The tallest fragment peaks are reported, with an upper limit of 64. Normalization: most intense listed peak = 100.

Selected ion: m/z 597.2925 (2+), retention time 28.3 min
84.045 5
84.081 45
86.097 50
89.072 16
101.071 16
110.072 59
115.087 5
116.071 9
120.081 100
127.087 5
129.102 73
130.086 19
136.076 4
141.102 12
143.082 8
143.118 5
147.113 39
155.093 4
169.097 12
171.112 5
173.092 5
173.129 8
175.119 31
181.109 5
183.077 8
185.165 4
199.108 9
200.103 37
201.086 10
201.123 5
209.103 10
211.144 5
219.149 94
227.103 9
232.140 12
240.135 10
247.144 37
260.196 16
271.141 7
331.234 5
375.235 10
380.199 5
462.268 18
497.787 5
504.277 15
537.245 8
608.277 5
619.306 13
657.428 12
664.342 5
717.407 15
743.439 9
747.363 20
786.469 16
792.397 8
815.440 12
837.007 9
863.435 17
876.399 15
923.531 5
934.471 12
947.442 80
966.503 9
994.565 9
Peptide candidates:
#1 FVAEQDESLR, probability 0.99
Modifications: none
Chemical formula: C51H80N14O19
Calculated monoisotopic mass: 1192.5724 Da
Precursor mass error: -1.6 ppm
Matched intensity: 46%
Backbone bonds with an ion: 7 of 9
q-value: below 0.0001
Protein match: Helicase HerA central domain-containing protein (MXAN_1591, Q1DBY0)
Protein positions: 922-931
Protein's organism: Myxococcus xanthus
Neutral mass: 1192.570 Da
Assignments: 120.081 imm F; 219.149 a2; 947.442 y8; 86.097 imm L/I; 247.144 b2; 175.119 y1; 747.363 y6; 101.071 imm Q; 504.277 y4; 876.399 y7; 619.306 y5; 375.235 y3; 201.086 int(AE); 173.129 int(SL-CO); 183.077 int(AE-H2O); 173.092 int(AE-CO); 201.123 int(SL); 84.045 imm E-H2O; 171.112 int(VA); 143.118 int(VA-CO)

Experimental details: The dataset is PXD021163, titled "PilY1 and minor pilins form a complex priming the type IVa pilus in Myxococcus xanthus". Origin (species): Myxococcus xanthus DK 1622. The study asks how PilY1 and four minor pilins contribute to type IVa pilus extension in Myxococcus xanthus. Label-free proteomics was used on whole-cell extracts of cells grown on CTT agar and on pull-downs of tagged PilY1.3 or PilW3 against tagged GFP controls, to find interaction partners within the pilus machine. Experimental condition: strain: DK1622 derivative. Protein digestion was performed with trypsin. What were the spectra measured on? Q Exactive.